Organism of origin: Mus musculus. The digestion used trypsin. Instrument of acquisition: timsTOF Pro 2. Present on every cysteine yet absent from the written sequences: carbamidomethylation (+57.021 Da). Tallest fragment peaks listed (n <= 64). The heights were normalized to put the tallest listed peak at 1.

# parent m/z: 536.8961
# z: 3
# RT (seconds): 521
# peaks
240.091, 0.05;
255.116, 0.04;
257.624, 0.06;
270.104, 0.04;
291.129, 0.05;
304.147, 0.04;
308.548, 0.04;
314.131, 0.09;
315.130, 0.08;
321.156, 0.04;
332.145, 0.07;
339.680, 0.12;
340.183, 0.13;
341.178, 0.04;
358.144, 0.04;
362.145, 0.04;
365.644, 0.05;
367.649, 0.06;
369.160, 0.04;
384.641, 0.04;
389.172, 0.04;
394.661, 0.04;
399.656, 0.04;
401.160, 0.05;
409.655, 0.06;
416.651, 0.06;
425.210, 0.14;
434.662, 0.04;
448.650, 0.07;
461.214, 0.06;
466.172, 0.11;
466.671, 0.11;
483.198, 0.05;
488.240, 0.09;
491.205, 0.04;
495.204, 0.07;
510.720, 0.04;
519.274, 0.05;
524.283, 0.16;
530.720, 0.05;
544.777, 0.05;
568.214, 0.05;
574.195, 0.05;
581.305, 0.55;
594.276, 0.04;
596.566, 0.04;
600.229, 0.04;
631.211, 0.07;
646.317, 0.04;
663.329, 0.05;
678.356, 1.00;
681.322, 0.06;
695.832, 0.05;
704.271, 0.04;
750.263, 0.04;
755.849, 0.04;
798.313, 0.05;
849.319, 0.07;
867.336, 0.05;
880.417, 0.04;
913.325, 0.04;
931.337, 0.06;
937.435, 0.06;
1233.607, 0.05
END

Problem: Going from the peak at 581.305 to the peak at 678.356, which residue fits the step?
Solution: Measured gap 97.051 versus residue mass 97.053: a match to proline (P).

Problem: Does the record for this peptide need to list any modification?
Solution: Yes. To report: oxidation on M6.

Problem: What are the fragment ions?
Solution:
y(3): 425.210
y(4): 524.283
y(5): 581.305
y(6): 678.356
y(6)^2: 339.680
y(8): 880.417
b(3): 358.144
b(4): 495.204
b(8): 931.337
b(8)^2: 466.172
y(2)-NH3: 321.156
b(7)-H2O^2: 399.656
b(8)-CH4SO: 867.336
b(8)-H2O: 913.325
internal-HGH: 332.145
b(8)^2 iso1: 466.671

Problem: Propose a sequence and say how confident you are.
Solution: YHGHSM[Oxidation]SDPGVSYR [99%]